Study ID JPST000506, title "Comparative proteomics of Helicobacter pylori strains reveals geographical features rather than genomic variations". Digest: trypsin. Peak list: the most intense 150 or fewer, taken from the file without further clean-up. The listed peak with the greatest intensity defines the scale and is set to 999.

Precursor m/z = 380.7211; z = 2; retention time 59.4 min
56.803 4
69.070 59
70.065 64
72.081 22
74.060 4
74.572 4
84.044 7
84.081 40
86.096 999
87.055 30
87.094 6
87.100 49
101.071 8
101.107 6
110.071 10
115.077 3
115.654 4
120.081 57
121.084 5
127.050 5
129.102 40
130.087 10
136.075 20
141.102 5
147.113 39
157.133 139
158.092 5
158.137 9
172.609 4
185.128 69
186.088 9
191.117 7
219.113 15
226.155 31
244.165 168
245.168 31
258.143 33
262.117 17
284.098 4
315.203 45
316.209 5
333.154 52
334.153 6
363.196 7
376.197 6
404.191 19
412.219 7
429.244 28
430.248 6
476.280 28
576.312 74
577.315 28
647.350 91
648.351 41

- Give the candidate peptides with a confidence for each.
  IAFNAPK, confident

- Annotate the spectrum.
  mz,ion
70.065,immonium P
84.081,immonium K-17
86.096,immonium L/I
87.055,immonium N
87.100,immonium L/I iso1
101.107,immonium K
120.081,immonium F
121.084,immonium F iso1
129.102,y1-18
130.087,y1-17
147.113,y1
157.133,a2
158.092,NA-28 internal
158.137,a2 iso1
185.128,b2
186.088,NA internal
191.117,AF-28 internal
219.113,AF internal
226.155,y2-18
244.165,y2
245.168,y2 iso1
262.117,FN internal
315.203,y3
316.209,y3 iso1
333.154,AFN internal
404.191,AFNA internal
412.219,y4-17
429.244,y4
430.248,y4 iso1
576.312,y5
577.315,y5 iso1
647.350,y6
648.351,y6 iso1

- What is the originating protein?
  DUF177 domain-containing protein (HGK51_01040, A0ABD7CBK0, Helicobacter pylori), residues 8 to 14; number of other genes with the same peptide: 19.

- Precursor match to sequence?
  We calculate m/z 380.7212, so the error is -0.4 ppm.

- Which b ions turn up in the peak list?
  b2.